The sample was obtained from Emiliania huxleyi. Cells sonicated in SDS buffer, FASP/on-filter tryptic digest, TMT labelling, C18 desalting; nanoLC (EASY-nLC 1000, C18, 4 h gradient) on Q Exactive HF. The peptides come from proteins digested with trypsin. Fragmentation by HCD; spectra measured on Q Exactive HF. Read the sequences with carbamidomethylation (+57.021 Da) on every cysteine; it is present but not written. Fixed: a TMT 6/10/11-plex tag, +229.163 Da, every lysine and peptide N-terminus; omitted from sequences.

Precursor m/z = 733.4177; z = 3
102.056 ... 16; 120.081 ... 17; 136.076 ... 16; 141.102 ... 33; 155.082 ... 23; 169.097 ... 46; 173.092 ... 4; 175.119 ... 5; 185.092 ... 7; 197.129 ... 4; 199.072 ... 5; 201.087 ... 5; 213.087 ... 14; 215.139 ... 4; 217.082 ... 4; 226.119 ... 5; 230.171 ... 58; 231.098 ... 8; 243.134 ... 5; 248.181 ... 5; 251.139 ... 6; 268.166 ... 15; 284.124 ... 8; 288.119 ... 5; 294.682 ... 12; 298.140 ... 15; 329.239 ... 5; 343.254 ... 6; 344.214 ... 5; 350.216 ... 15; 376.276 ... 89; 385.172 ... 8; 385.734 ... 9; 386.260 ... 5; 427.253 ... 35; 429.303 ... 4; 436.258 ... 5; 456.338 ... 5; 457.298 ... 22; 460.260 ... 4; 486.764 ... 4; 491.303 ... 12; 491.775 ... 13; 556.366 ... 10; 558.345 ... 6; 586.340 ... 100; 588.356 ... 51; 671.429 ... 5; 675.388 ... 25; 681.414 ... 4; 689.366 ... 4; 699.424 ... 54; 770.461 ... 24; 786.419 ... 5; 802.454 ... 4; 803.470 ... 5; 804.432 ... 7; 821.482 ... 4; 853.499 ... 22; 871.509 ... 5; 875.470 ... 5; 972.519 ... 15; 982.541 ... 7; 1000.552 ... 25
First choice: VGAEIATELLPAESPDK - 0.99
Modifications: only the fixed ones | Formula: C92[13C]8H166N20[15N]2O32 | Calculated mass: 2197.2248 Da | Mass error: +3.0 ppm | Intensity explained: 79% | Bonds covered: 15 of 16 | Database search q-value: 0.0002 | Species: Emiliania huxleyi
Identified fragments: b4 at 586.34; y1 at 376.28; tag ion at 230.17; b5 at 699.42; y3 at 588.36; internal PA at 169.10; internal PA-CO at 141.10; b8 at 1000.55; y4 at 675.39; b6 at 770.46; internal AT-H2O at 155.08; b3 at 457.30; b7-H2O at 853.50; E immonium at 102.06; y7 at 972.52; internal PAE at 298.14; internal PD at 213.09; y2 at 491.30; y3 2+ at 294.68; internal PAES at 385.17; internal TE at 231.10; b8-H2O at 982.54; y5 at 804.43; internal SP at 185.09; a4 at 558.35; internal AES at 288.12; b1 at 329.24; b7 at 871.51; internal ES-H2O at 199.07; a5 at 671.43; internal EI at 243.13; y5-H2O at 786.42; y6 at 875.47; internal AE at 201.09; b2 at 386.26; internal AT at 173.09; b5-H2O at 681.41; a3 at 429.30; internal ES at 217.08; internal EI-CO at 215.14; y7 2+ at 486.76